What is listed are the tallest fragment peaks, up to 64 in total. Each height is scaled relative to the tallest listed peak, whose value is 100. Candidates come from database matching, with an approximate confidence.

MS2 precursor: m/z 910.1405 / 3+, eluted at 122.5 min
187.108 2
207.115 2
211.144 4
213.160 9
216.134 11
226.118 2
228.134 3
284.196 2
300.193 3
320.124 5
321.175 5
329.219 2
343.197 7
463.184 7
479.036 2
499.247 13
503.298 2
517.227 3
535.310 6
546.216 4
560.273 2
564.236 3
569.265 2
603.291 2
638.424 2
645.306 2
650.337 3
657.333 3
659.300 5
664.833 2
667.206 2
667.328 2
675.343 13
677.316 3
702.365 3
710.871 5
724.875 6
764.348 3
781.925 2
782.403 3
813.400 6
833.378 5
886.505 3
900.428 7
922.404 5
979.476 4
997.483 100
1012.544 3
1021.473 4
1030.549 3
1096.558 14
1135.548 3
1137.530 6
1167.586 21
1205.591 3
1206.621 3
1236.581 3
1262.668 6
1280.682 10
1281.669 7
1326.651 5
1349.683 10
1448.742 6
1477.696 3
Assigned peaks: y(3) +SSK 321.175 | y(5) +TI 535.310 | y(6) +D 650.337 | y(7) +Y 813.400 | y(8) +S 900.428 | y(9) +P 997.483 | y(9)^2 499.247 | y(10) +V 1096.558 | y(11) +A 1167.586 | y(12) +L 1280.682 | b(2) +VI 213.160 | b(3) +S 300.193 | b(6) +KPL 638.424 | b(8) +TM[Oxidation] 886.505 | b(10) +GS 1030.549 | b(13) +FGD 1349.683 | b(13)^2 675.343 | b(14) +V 1448.742 | b(14)^2 724.875 | y(2)-18 216.134 | y(9)-18 979.476 | y(12)-18 1262.668 | y(23)-17^2 1206.621 | b(10)-18 1012.544 | internal-PL 211.144 | internal-VLA 284.196 | internal-FGD 320.124 | internal-ISK 329.219 | internal-PSYD 463.184 | internal-PSYDTI 677.316
Suggested sequence: VISKPLTM[Oxidation]GSFGDVLAVPSYDTISSK
Est. probability: 99%
Elemental formula: C122H198N28O40S
Explained intensity: 72%
Residues the ladder does not order: V1-I2, K4-L6, T7-M8, G9-S10, F11-D13, T22-I23, S24-K26

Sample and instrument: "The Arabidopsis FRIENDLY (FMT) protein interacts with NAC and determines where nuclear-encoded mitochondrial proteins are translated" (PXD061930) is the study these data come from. organism=Arabidopsis thaliana. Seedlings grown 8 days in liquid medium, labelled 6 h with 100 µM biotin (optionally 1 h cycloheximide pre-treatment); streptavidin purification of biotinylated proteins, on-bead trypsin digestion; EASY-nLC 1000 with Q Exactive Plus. Conditions of this sample: material: seedlings; time: 8 days growth, 6 h biotin labelling; medium: liquid medium; extract: streptavidin-purified biotinylated proteins, on-bead trypsin digest. Cleavage enzyme: trypsin. Instrument used: Q Exactive Plus.